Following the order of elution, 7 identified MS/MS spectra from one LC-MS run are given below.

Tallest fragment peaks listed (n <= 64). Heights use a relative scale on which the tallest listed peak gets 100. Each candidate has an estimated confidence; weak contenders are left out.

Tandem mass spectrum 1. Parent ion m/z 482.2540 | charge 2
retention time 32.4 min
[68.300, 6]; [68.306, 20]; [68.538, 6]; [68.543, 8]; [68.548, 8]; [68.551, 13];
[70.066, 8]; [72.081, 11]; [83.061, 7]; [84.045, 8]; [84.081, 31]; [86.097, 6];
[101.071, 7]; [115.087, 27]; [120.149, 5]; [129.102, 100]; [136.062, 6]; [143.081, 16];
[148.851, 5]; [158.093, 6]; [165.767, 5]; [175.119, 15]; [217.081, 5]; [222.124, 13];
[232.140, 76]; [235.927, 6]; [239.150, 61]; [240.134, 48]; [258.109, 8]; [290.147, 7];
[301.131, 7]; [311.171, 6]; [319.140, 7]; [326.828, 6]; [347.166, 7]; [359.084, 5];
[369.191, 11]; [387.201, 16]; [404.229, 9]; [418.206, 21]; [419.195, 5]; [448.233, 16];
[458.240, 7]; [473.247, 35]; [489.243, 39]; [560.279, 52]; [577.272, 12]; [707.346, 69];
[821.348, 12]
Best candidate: QKFAAADGR, confident
Matched intensity: 64%; Bond coverage: 7 of 8; Residues the ladder does not order: Q1-K2
What each peak is:
84.045: Imm-Q-NH3
84.081: Imm-K-NH3
101.071: a1+
115.087: internal AA-CO
143.081: internal AA
158.093: y1-NH3+
175.119: y1+
232.140: y2+
239.150: b2-H2O+
240.134: b2-NH3+
258.109: internal AAD
290.147: internal FAA
347.166: y3+
387.201: b3-NH3+
404.229: b3+
418.206: y4+
458.240: b4-NH3+
473.247: p-H2O++
489.243: y5+
560.279: y6+
707.346: y7+

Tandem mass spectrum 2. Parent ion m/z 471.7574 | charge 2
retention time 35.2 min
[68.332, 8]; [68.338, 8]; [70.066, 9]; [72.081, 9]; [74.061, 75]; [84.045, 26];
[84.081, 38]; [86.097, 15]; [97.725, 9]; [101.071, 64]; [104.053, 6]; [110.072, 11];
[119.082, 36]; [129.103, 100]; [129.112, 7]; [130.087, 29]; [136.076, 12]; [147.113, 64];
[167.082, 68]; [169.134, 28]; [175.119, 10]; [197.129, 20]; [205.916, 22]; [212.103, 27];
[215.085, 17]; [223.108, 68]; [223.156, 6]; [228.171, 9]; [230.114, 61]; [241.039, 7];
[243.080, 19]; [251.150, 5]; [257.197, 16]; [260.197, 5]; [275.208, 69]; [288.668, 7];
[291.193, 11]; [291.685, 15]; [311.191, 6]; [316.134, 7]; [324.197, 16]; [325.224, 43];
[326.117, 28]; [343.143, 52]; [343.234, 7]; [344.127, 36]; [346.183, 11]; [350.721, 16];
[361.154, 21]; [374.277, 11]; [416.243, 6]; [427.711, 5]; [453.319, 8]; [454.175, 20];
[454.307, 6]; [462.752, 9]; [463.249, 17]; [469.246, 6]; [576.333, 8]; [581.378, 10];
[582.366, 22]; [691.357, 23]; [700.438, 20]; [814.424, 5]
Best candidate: (pyro)-QMTQPVKK, confident
Matched intensity: 61%; Bond coverage: 6 of 7; Residues the ladder does not order: Q4-P5
What each peak is:
70.066: Imm-P
72.081: Imm-V
74.061: Imm-T
84.045: a1+
84.081: Imm-K-NH3
101.071: Imm-Q
104.053: Imm-M
129.103: y1-H2O+
130.087: y1-NH3+
147.113: y1+
215.085: a2+
243.080: b2+
257.197: y2-H2O+
275.208: y2+
291.685: y5-NH3++
316.134: a3+
325.224: internal PVK
326.117: b3-H2O+
343.143: internal MTQ-H2O
344.127: b3+
350.721: y6++
361.154: internal MTQ
374.277: y3+
416.243: y7++
453.319: y4-H2O+
454.175: b4-H2O+
454.307: y4-NH3+
462.752: p-H2O++
463.249: p-NH3++
582.366: y5-NH3+
700.438: y6+

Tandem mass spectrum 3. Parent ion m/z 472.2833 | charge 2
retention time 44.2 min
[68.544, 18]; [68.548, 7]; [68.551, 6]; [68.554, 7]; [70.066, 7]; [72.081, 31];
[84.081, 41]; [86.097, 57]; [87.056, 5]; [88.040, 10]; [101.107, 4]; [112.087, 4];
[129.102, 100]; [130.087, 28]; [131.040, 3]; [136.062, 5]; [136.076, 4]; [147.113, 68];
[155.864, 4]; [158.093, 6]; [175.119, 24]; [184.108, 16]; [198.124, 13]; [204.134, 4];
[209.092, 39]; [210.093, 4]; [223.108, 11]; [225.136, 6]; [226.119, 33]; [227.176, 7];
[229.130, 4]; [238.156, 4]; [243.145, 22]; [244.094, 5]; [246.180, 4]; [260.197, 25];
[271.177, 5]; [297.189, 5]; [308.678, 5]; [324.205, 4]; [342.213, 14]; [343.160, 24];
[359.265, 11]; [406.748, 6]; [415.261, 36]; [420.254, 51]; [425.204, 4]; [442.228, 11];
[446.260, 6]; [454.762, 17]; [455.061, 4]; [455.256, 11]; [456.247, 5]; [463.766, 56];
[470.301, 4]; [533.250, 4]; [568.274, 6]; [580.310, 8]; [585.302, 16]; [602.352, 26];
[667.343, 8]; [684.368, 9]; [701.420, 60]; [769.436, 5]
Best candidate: NKVNEVIK, confident
Matched intensity: 68%; Bond coverage: 6 of 7; Residues the ladder does not order: N4-E5
What each peak is:
72.081: Imm-V
84.081: Imm-K-NH3
86.097: Imm-L/I
87.056: a1+
101.107: Imm-K
129.102: y1-H2O+
130.087: y1-NH3+
147.113: y1+
225.136: b2-H2O+
226.119: b2-NH3+
243.145: b2+
244.094: internal NE
260.197: y2+
324.205: b3-H2O+
342.213: b3+
343.160: internal VNE
359.265: y3+
406.748: y7-NH3++
415.261: y7++
442.228: internal VNEV
456.247: internal NEVI
463.766: p-NH3++
470.301: y4-H2O+
568.274: b5-NH3+
585.302: b5+
602.352: y5+
667.343: b6-NH3+
684.368: b6+
701.420: y6+

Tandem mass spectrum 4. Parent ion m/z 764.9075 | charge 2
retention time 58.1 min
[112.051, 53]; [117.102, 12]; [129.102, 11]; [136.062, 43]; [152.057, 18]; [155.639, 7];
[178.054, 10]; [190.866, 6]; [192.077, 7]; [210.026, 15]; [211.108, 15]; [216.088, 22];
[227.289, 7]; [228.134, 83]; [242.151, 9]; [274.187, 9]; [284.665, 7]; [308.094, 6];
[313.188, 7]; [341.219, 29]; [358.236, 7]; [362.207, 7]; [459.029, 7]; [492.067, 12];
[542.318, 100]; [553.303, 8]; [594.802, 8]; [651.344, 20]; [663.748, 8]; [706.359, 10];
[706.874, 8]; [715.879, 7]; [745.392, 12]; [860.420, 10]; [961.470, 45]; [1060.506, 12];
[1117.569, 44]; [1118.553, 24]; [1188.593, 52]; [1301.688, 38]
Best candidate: VQLAGVTDQNEARK, probable
Matched intensity: 47%; Bond coverage: 6 of 13; Residues the ladder does not order: V1-Q2, G5-V6, Q9-K14
What each peak is:
129.102: y1-H2O+
211.108: b2-NH3+
228.134: b2+
242.151: internal QL
313.188: internal QLA
341.219: b3+
594.802: y11++
651.344: y12++
745.392: y6+
860.420: y7+
961.470: y8+
1117.569: y10+
1188.593: y11+
1301.688: y12+

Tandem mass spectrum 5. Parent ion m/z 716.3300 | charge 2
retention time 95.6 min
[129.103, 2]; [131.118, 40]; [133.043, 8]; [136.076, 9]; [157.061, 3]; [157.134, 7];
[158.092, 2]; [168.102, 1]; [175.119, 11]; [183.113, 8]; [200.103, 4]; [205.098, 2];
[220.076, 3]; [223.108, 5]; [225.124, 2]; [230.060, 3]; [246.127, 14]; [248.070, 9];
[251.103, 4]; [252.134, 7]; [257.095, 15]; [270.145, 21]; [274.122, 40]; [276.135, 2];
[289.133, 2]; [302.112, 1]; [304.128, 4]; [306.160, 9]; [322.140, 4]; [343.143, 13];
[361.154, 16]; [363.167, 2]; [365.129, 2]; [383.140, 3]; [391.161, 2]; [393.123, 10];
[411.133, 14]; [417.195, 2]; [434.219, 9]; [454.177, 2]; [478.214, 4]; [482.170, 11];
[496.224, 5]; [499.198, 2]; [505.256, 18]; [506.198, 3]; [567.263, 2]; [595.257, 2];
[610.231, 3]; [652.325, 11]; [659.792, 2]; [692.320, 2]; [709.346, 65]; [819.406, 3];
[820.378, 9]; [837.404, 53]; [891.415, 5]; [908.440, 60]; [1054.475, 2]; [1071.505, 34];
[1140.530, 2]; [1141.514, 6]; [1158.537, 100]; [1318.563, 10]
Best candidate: IC(cam)SYAQGFAQMR, confident
Matched intensity: 82%; Bond coverage: 11 of 11; Residues the ladder does not order: none
What each peak is:
133.043: Imm-C(cam)
136.076: Imm-Y
158.092: y1-NH3+
175.119: y1+
200.103: internal AQ
205.098: internal GF
220.076: internal C(cam)S-CO
223.108: internal SY-CO
230.060: internal C(cam)S-H2O
246.127: a2+
248.070: internal C(cam)S
251.103: internal SY
274.122: b2+
276.135: internal GFA
289.133: y2-NH3+
304.128: internal SYA-H2O
306.160: y2+
322.140: internal SYA
343.143: b3-H2O+
361.154: b3+
363.167: internal YAQ
393.123: internal C(cam)SY-H2O
411.133: internal C(cam)SY
417.195: y3-NH3+
434.219: y3+
478.214: internal FAQM
482.170: internal C(cam)SYA
505.256: y4+
567.263: a5+
595.257: b5+
652.325: y5+
659.792: y11++
692.320: y6-NH3+
709.346: y6+
820.378: y7-NH3+
837.404: y7+
891.415: y8-NH3+
908.440: y8+
1054.475: y9-NH3+
1071.505: y9+
1140.530: y10-H2O+
1141.514: y10-NH3+
1158.537: y10+
1318.563: y11+

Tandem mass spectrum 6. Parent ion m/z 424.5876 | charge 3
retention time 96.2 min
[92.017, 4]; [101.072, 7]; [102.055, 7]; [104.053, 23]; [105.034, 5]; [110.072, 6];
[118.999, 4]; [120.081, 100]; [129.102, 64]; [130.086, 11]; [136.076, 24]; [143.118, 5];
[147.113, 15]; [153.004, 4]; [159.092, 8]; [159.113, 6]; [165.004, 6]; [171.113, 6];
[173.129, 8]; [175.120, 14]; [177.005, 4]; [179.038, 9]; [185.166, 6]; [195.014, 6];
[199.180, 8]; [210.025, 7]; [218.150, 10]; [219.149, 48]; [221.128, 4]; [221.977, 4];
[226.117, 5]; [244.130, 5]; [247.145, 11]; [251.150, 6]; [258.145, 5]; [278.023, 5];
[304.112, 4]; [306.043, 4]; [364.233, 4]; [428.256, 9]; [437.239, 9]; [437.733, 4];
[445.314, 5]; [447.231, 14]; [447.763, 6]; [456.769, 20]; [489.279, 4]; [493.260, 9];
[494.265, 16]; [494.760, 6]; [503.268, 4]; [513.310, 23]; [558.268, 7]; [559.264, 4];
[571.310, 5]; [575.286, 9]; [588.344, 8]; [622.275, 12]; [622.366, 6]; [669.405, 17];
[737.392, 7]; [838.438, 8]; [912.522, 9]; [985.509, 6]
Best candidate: FVLGSVSHKVAK, confident
Matched intensity: 54%; Bond coverage: 8 of 11; Residues the ladder does not order: F1-V2, S5-V6, S7-H8
What each peak is:
110.072: Imm-H
120.081: Imm-F
129.102: y1-H2O+
130.086: y1-NH3+
143.118: internal LG-CO
147.113: y1+
159.113: y3++
171.113: internal LG
218.150: y2+
219.149: a2+
226.117: internal GSV-H2O
244.130: internal GSV
247.145: b2+
258.145: internal LGS
428.256: y8++
445.314: y4+
447.763: y9-H2O++
456.769: y9++
513.310: y10++
669.405: y6+
912.522: y9+

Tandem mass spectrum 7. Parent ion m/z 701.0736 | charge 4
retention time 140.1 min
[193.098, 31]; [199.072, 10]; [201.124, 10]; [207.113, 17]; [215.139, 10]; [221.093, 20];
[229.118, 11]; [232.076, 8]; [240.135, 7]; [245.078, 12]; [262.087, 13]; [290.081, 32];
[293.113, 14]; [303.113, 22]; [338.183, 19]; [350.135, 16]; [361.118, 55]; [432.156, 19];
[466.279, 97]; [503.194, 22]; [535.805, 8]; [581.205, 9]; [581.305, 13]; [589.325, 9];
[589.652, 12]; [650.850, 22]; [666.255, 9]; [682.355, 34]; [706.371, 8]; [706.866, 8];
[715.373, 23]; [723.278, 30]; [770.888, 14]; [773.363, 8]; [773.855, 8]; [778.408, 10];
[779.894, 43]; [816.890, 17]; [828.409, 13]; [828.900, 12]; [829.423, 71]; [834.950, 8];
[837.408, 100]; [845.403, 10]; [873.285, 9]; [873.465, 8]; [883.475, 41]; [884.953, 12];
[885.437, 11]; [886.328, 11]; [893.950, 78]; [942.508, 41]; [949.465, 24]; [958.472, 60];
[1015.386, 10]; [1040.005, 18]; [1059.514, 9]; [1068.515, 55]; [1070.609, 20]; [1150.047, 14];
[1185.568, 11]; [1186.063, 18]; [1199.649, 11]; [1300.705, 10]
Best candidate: AAC(cam)EAYGYELDEETEKIFTDYRK, confident
Matched intensity: 84%; Bond coverage: 18 of 22; Residues the ladder does not order: A1-C3, Y21-K23
What each peak is:
193.098: internal YG-CO
201.124: internal LD-CO
221.093: internal YG
229.118: internal LD
232.076: internal AC(cam)
245.078: internal DE
262.087: internal C(cam)E-CO
290.081: internal C(cam)E
293.113: internal YE
303.113: b3+
350.135: internal GYE
361.118: internal AC(cam)E
432.156: b4+
466.279: y3+
503.194: b5+
535.805: y8++
581.305: y4+
650.850: y10++
666.255: b6+
682.355: y5+
706.371: y11-H2O++
706.866: y11-NH3++
715.373: y11++
723.278: b7+
770.888: y12-H2O++
779.894: y12++
828.409: y13-H2O++
828.900: y13-NH3++
829.423: y6+
837.408: y13++
884.953: y14-H2O++
885.437: y14-NH3++
893.950: y14++
942.508: y7+
949.465: y15-H2O++
958.472: y15++
1015.386: b9+
1040.005: y16++
1059.514: y17-H2O++
1068.515: y17++
1070.609: y8+
1150.047: y18++
1185.568: y19++
1186.063: y19++ iso1
1199.649: y9+
1300.705: y10+

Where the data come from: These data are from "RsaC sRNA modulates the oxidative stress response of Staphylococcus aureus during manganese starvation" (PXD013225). Origin (species): Staphylococcus aureus. Recorded for this sample: material: cytoplasmic proteins; method: label-free nanoLC-MS/MS. The protease here was trypsin.